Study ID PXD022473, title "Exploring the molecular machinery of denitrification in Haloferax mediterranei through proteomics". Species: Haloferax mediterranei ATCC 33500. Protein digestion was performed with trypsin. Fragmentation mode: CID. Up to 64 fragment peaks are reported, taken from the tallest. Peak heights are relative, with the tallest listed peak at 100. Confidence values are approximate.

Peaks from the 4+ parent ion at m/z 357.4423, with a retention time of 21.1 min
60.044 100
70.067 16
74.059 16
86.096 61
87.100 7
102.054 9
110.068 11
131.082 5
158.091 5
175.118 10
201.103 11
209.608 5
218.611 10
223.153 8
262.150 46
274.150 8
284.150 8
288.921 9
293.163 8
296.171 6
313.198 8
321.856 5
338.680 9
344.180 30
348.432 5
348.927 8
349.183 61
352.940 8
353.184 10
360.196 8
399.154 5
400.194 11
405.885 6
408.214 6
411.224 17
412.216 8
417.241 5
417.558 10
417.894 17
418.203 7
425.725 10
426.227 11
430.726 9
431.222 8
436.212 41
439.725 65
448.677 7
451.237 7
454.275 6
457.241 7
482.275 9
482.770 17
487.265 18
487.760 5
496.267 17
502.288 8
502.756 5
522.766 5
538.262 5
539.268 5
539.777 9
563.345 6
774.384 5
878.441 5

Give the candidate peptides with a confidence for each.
{"GTEHIRPSLSSSR": "almost certain"}

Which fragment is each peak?
imm S = 60.044; imm P = 70.067; imm T = 74.059; imm L/I = 86.096; imm L/I isotope = 87.100; imm E = 102.054; a2 = 131.082; y1-NH3 = 158.091; y1 = 175.118; y4-H2O 2+ = 209.608; y4 2+ = 218.611; y2 = 262.150; b6-H2O 2+ = 338.680; y3 = 349.183; prec-H2O 4+ = 352.940; prec-NH3 4+ = 353.184; b10 3+ = 360.196; y4-H2O = 418.203; b8-H2O 2+ = 430.726; y4 = 436.212; b8 2+ = 439.725; internal-IRPS = 454.275; y12 3+ = 457.241; b9-H2O 2+ = 487.265; b9-NH3 2+ = 487.760; b9 2+ = 496.267; b5 = 538.262; b10 2+ = 539.777; b7-NH3 = 774.384; b8 = 878.441